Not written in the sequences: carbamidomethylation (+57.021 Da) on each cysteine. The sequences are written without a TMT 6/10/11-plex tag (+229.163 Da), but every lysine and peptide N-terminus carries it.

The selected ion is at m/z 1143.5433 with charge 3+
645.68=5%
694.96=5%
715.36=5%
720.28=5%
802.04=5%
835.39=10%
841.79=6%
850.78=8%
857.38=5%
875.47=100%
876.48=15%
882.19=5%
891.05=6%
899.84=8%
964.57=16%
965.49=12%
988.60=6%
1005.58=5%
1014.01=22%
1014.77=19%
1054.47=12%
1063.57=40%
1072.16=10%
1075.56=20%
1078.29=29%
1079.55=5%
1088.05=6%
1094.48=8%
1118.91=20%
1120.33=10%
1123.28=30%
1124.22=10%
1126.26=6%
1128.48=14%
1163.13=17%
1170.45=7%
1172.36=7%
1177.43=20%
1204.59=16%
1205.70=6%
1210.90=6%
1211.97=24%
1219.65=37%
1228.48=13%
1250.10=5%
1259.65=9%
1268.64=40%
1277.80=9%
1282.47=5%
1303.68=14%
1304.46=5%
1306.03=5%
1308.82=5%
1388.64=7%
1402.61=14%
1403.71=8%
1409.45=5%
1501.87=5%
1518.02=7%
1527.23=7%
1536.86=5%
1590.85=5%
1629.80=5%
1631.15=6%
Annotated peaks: y6 at 875.47 | y7 +L at 988.60 | y8 +S at 1075.56 | y9 +E at 1204.59 | y10 +V at 1303.68 | y11 +V at 1402.61 | y12 +V at 1501.87 | y17(2+) at 1078.29 | y19(2+) +DS[+79.9663] at 1219.65 | b4 at 720.28 | b5 +D at 835.39 | b9 at 1388.64 | b12(2+) +S[+79.9663]QD at 899.84 | b13(2+) +E at 964.57 | b14(2+) +V at 1014.01 | b15(2+) +V at 1063.57 | b17(2+) +VE at 1177.43 | b19(2+) +SL at 1277.80 | b24(2+) at 1527.23 | y6-H2O at 857.38 | y19-H3PO4(2+) at 1170.45 | y21-H3PO4(2+) at 1306.03 | b9-H3PO4(2+) at 645.68 | b12-H3PO4(2+) at 850.78 | b15-H2O(2+) at 1054.47 | b17-H3PO4(2+) at 1128.48 | b18-H2O(2+) at 1211.97 | b19-H3PO4(2+) at 1228.48 | b19-H2O(2+) at 1268.64 | y6 iso1 at 876.48 | y9 iso1 at 1205.70 | y11 iso1 at 1403.71
Matches:
#1 TLFEDRDS[+79.9663]DS[+79.9663]QDEVVVESLPTTSIK 0.95
Intensity explained: 68%; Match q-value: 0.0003; Species: Homo sapiens; Precursor neutral mass: 3427.608 Da; Order not shown by the fragments: T1-E4, D7-S8, S10-D12, P20-I24

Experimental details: Source organism: Homo sapiens. Conditions of this sample: strain: HEK293T; material: cells; extract: phosphopeptide enrichment (Fe-NTA); fraction: 5. The protein sample was treated with trypsin for digestion. Mass spectrometer Orbitrap Fusion Lumos, fragmentation CID. The fragment scans are low resolution (about ±0.5 m/z).